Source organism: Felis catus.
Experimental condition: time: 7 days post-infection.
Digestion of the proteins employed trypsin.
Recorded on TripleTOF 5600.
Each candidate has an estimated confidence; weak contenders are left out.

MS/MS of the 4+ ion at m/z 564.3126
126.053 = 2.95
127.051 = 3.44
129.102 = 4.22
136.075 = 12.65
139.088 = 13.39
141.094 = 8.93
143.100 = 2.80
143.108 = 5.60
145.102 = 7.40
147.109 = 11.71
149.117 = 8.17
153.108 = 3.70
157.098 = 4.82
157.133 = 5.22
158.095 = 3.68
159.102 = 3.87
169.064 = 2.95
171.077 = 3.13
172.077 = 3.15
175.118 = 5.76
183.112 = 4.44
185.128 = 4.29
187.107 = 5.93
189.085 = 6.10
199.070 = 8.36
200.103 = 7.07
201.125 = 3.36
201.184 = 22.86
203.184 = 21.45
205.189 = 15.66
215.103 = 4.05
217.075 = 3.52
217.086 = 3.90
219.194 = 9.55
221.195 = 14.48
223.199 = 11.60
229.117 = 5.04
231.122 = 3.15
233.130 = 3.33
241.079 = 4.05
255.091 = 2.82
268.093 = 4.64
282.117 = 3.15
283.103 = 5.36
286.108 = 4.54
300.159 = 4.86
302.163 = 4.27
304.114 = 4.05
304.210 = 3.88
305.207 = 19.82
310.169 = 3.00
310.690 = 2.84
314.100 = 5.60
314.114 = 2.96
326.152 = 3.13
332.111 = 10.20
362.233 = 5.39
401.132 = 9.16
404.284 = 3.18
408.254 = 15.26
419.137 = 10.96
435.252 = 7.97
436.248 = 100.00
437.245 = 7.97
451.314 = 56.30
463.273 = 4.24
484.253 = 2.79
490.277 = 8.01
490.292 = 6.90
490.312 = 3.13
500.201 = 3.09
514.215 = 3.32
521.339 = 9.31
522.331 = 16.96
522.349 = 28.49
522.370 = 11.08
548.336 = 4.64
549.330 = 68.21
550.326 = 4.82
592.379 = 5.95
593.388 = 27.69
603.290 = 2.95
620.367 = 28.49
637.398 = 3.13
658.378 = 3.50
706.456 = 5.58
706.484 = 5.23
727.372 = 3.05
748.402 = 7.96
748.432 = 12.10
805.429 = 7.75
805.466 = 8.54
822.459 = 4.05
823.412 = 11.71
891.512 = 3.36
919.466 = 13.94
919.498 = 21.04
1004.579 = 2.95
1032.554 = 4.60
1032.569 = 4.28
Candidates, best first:
1. (+304.21)-MIAQGNLSNTDVLAAK(+304.21) [90%]
Calculated mass: 2253.2612 Da
Share of listed intensity explained: 43%
Bonds covered: 10 of 15
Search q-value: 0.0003
Protein: Ubiquinol-cytochrome c reductase core protein 2 (UQCRC2, A0ABI7YQ76)
Position in protein: 360-375
Organism: Felis catus
Order not shown by the fragments: G5-N6, S8-V12
Fragment assignments: 451.31 [y(1)] | 522.35 [y(2)] | 593.39 [y(3)] | 706.48 [y(4)] | 436.25 [b(1)] | 549.33 [b(2)] | 620.37 [b(3)] | 748.43 [b(4)] | 919.50 [b(6)] | 1032.57 [b(7)] | 1004.58 [y(7)-NH3] | 408.25 [a(1)] | 521.34 [a(2)] | 592.38 [a(3)] | 157.13 [internal IA-CO] | 185.13 [internal IA] | 200.10 [internal AQ]